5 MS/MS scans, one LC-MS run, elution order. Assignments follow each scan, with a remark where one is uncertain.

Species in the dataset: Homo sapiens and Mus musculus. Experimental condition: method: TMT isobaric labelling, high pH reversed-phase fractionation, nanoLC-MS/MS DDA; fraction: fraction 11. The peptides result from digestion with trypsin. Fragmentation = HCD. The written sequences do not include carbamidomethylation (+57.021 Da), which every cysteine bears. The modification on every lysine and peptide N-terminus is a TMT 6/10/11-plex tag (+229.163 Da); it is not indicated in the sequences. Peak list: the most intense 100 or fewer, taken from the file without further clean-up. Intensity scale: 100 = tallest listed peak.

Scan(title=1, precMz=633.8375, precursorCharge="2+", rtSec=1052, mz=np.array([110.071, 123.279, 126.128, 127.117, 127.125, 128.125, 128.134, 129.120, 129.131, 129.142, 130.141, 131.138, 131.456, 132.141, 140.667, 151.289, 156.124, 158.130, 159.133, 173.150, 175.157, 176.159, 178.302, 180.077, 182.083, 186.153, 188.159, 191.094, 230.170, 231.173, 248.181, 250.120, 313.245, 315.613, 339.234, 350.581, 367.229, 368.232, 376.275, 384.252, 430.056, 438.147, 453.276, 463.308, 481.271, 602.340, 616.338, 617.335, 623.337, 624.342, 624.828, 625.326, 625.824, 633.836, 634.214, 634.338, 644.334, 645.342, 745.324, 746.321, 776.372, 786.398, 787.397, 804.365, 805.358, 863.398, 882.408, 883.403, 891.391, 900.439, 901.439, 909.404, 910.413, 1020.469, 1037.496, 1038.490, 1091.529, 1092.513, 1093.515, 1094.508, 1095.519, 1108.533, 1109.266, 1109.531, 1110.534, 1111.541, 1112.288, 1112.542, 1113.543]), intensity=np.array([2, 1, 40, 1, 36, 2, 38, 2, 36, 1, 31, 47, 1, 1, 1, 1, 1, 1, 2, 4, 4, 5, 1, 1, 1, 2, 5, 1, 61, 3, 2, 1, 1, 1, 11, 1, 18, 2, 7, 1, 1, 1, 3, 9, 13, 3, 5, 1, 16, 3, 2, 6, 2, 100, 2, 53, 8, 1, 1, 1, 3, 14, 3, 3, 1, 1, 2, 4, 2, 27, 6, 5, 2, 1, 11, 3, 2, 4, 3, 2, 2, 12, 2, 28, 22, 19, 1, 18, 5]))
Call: no reliable match

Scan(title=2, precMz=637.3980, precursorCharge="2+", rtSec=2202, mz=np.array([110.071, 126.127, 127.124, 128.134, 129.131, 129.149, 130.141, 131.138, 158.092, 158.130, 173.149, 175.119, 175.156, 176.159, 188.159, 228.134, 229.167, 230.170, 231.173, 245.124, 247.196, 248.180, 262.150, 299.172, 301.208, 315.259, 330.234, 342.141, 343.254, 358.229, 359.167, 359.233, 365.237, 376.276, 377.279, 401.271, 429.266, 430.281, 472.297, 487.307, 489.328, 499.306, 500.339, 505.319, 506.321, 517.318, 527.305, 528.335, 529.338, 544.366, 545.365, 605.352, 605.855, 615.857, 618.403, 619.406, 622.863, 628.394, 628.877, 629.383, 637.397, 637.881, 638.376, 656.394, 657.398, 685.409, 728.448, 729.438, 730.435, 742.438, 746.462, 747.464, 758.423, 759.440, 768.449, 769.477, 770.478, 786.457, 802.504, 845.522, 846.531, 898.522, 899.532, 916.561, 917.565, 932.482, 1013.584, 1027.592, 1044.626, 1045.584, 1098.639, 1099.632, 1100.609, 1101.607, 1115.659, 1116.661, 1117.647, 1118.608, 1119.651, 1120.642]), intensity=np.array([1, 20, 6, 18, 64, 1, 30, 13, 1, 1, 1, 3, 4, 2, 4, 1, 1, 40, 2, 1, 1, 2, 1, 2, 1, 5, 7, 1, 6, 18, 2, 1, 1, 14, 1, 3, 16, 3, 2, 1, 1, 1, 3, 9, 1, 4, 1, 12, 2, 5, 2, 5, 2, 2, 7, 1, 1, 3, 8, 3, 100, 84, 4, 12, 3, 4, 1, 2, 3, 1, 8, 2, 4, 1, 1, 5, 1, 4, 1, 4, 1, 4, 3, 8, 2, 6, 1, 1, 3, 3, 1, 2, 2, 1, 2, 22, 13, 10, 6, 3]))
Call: no confident match
Several fragments fit a peptide of similar m/z: LSSPATLNSR, 2+, precursor 637.87. Ions: 175.12 is y1 | 262.15 is y2 | 517.32 is b3 | 685.41 is b5 | 786.46 is b6 | 932.48 is y9 | 1013.58 is b8 | 1100.61 is b9

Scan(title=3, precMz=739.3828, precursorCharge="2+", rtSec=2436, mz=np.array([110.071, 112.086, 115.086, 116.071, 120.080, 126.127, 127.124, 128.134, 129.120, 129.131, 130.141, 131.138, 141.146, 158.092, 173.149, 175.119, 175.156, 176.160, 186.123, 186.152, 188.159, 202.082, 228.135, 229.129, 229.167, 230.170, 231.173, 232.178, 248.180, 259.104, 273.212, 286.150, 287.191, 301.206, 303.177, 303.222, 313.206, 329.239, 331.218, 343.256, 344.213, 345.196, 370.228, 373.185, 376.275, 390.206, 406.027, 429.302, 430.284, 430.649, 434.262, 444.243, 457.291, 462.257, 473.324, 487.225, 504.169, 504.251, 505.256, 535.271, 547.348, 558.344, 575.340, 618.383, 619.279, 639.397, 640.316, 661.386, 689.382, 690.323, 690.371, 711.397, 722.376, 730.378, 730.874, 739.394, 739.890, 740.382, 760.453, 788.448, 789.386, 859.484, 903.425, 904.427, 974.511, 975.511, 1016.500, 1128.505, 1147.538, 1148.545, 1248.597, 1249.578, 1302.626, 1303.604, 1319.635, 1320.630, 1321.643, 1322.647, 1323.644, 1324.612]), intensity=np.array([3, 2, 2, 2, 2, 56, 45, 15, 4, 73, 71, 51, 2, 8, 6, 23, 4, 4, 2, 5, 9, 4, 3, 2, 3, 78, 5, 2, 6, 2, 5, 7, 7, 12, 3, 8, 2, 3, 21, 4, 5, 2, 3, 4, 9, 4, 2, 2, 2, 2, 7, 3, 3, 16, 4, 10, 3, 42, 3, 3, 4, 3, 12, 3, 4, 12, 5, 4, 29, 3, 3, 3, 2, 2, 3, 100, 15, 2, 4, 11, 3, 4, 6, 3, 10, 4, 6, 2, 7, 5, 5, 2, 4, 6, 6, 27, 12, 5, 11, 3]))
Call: no reliable match

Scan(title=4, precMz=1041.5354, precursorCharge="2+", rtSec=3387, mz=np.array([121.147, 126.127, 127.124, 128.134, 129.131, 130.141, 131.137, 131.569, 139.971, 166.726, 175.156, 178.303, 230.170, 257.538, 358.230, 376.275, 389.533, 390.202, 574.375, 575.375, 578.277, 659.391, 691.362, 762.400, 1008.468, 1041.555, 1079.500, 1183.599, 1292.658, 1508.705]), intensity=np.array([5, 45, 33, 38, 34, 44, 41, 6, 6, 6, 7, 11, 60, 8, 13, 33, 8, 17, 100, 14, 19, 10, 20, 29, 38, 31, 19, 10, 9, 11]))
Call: CTSLAMDAVNTDPTK (99%)
Modifications: only the fixed ones; Elemental formula: C81[13C]8H150N20[15N]2O30S2; Source protein: Tyrosine-protein kinase ABL1 (Abl1, P00520); Protein positions: 925-939; Organism: Mus musculus
Explained peaks: 574.38 is y3 | 230.17 is intact tag | 126.13 is reporter | 130.14 is reporter | 131.14 is reporter | 128.13 is reporter | 1008.47 is b7 | 129.13 is reporter | 127.12 is reporter | 376.28 is y1 | 762.40 is b5 | 691.36 is b4 | 578.28 is b3 | 1079.50 is b8 | 390.20 is b1 | 575.38 is y3 M+1

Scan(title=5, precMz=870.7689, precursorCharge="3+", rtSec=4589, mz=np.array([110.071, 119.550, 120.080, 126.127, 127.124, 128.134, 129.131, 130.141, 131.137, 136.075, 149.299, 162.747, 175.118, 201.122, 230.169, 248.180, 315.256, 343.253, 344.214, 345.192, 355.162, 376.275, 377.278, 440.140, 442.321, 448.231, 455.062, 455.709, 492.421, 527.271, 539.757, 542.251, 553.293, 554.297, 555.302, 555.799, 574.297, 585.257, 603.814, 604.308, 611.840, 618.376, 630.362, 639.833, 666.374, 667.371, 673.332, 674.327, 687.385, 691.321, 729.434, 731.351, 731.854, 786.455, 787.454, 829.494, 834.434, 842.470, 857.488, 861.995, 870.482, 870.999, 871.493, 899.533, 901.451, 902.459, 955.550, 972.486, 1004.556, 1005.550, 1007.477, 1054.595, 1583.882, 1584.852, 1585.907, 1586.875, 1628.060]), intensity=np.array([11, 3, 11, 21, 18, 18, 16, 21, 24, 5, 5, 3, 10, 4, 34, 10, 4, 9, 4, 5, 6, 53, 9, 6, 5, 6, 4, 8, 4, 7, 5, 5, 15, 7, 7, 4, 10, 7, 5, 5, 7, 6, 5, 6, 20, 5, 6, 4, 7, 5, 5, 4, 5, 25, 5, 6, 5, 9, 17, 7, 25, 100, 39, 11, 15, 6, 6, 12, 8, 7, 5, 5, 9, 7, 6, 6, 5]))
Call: LVATDGAFSM[+15.9949]DGDIAPLQDICR (90%)
Modifications: oxidation on M10; Elemental formula: C108[13C]4H181N28[15N]O38S2; Source protein: 2-amino-3-ketobutyrate coenzyme A ligase, mitochondrial (Gcat, O88986); Protein positions: 195-216; Organism: Mus musculus
Explained peaks: 230.17 is intact tag | 786.46 is b6 | 131.14 is reporter | 130.14 is reporter | 126.13 is reporter | 128.13 is reporter | 127.12 is reporter | 857.49 is b7 | 129.13 is reporter | 901.45 is y7 | 972.49 is y8 | 120.08 is F immonium | 175.12 is y1 | 343.25 is b1 | 1004.56 is b8 | 1005.55 is b8 M+1 | 448.23 is y3 | 902.46 is y7 M+1 | 829.49 is a7 | 729.43 is b5 | 787.45 is b6 M+1 | 442.32 is b2 | 691.32 is y5 | 315.26 is a1